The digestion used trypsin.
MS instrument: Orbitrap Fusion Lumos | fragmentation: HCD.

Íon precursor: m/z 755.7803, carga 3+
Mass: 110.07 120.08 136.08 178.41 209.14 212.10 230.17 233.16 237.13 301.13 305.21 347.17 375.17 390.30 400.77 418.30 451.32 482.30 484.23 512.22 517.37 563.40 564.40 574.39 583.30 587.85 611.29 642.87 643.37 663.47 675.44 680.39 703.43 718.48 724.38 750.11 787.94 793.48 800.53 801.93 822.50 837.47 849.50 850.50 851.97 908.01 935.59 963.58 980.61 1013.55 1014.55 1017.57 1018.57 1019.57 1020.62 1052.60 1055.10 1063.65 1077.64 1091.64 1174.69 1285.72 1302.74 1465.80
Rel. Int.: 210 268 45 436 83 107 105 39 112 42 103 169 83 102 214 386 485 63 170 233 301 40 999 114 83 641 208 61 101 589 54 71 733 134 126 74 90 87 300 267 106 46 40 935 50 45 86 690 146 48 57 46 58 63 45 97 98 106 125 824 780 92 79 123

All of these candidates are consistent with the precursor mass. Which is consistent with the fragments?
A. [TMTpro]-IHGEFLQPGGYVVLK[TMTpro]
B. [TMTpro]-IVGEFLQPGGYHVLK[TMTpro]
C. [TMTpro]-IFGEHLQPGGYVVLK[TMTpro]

[TMTpro]-IVGEFLQPGGYHVLK[TMTpro] (B).

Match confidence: very strong
Annotated peaks: 564.40 -> y2; 850.50 -> b5; 1091.64 -> b7; 1174.69 -> y8; 703.43 -> b4; 963.58 -> b6; 587.85 -> y8^2; 663.47 -> y3; 451.32 -> y1; 418.30 -> b1; 517.37 -> b2; 800.53 -> y4; 120.08 -> imm F; 801.93 -> b12^2; 512.22 -> internal PGGYH; 400.77 -> y4^2; 110.07 -> imm H; 611.29 -> internal PGGYHV; 1077.64 -> y7; 1465.80 -> b11; 574.39 -> b3; 237.13 -> internal HV; 212.10 -> internal PGG; 822.50 -> a5; 1063.65 -> a7; 305.21 -> cleaved tag; 390.30 -> a1; 643.37 -> y9-17^2; 935.59 -> a6; 209.14 -> internal HV-28; 375.17 -> internal PGGY; 1302.74 -> b10; 750.11 -> parent-17^3; 482.30 -> y5^2; 675.44 -> a4; 837.47 -> y12-18^2; 1020.62 -> y6; 908.01 -> b14^2; 136.08 -> imm Y; 301.13 -> internal YH